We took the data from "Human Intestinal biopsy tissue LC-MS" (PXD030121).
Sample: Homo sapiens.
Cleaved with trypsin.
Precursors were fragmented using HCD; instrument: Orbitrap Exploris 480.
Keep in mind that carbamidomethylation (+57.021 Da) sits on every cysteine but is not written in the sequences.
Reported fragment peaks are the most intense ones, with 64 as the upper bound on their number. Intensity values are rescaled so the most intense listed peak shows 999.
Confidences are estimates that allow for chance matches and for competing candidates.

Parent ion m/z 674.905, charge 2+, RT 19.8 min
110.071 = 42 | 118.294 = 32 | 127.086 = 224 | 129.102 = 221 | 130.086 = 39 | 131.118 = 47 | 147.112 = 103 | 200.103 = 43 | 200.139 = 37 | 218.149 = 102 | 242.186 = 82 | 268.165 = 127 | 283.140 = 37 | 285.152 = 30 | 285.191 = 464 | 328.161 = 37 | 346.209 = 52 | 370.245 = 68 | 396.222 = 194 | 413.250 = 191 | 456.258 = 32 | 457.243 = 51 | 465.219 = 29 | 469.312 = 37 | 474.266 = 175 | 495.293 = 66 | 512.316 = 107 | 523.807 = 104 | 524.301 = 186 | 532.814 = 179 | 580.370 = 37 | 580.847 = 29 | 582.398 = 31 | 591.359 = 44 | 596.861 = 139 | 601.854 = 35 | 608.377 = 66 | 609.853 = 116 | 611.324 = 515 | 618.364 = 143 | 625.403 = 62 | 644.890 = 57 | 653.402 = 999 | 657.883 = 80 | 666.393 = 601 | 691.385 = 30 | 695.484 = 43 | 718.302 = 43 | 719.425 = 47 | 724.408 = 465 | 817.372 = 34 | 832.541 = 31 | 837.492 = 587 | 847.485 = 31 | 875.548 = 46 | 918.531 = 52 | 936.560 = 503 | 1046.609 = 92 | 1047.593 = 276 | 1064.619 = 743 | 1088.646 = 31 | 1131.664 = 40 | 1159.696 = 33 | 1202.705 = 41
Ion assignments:
ion	m/z
y1+ +K	147.112
y2+ +A	218.149
y3+ +Q	346.209
y4+ +Q	474.266
y5+ +H	611.324
y6+ +L	724.408
y7+ +L	837.492
y8+ +V	936.560
y9+ +Q	1064.619
y9++	532.814
y10++ +K(+43.01)	618.364
b2+ +LK(+43.01)	285.191
b3+ +Q	413.250
b4+ +V	512.316
b5+ +L	625.403
b7+ +LH	875.548
b9+ +QQ	1131.664
b10+ +A	1202.705
b10++	601.854
y1-H2O+	129.102
y1-NH3+	130.086
y2-H2O+	200.139
y4-H2O+	456.258
y4-NH3+	457.243
y9-NH3+	1047.593
y9-NH3++	524.301
y10-NH3++	609.853
b2-NH3+	268.165
b3-NH3+	396.222
b4-NH3+	495.293
b5-NH3+	608.377
precursor-NH3++	666.393
int(QA)	200.103
int(QQA)	328.161
int(HQQA)	465.219
H immonium	110.071
Top hit: LK(+43.01)QVLLHQQAK
Match confidence: 0.90
Explained intensity: 73% | Bond coverage: 10 of 10 | Source protein: Lactotransferrin (LTF, P02788) | Taxon: Homo sapiens | Residues the ladder does not order: none